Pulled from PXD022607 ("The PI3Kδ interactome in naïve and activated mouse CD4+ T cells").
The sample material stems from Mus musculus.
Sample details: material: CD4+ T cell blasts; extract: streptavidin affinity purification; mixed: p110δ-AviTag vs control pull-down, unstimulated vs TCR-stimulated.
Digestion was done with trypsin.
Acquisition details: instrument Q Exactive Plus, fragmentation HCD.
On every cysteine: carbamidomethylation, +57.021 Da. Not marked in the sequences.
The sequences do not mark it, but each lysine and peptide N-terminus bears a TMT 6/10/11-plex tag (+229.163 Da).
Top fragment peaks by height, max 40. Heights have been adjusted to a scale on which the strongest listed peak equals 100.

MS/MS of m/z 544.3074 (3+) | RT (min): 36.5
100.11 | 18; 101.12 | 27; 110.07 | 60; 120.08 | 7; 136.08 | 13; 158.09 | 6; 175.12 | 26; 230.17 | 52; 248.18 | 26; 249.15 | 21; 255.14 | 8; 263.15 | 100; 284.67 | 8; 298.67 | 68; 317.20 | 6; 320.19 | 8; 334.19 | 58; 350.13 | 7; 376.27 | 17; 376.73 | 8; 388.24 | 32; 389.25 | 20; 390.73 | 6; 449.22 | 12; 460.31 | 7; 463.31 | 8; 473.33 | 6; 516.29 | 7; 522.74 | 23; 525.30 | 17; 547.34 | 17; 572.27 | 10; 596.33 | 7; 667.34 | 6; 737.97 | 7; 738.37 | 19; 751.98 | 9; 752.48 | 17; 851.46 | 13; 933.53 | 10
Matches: {"SAHAAIIAYDLTR": 0.99}
Chemical formula: C70[13C]4H120N19[15N]O21 | Monoisotopic mass: 1629.9041 Da | Explained intensity: 65% | Source protein: Ras-related protein Rab-19 (Rab19, P35294) | Position in protein: 89-101 | Protein's organism: Mus musculus | Order taken from the database: Y9-D10, L11-T12
Peak assignments: b3(2+) 263.15 | b4(2+) 298.67 | immonium H 110.07 | b5(2+) 334.19 | cleaved tag 230.17 | b2 388.24 | y1 175.12 | y3 389.25 | y6 738.37 | b3 525.30 | y7 851.46 | immonium Y 136.08 | internal AYD 350.13 | b4 596.33 | b6(2+) 390.73 | y1-NH3 158.09 | y5 667.34 | b1 317.20